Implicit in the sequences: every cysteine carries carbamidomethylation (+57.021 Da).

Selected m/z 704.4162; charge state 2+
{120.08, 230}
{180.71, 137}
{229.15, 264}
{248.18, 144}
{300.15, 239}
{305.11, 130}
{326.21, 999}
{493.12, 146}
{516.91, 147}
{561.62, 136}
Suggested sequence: DALLPFGALLAPPL
Probability correct: 0.60
Alternatives: other [0.40]
Marked peaks: 120.08 -> Imm-F, 229.15 -> y2, 300.15 -> b3, 326.21 -> y3

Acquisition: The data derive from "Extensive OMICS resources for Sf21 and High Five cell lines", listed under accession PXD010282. Species listed for the study: Spodoptera frugiperda and Trichoplusia ni. Sample conditions: strain: High Five; material: cells; extract: tryptic peptides, high pH reversed-phase prefractionated; method: MaxQuant Andromeda peak list, HCD FTMS. Cleavage enzyme: trypsin. The peak lists were processed by MaxQuant, which moves fragments of known charge to their 1+ m/z.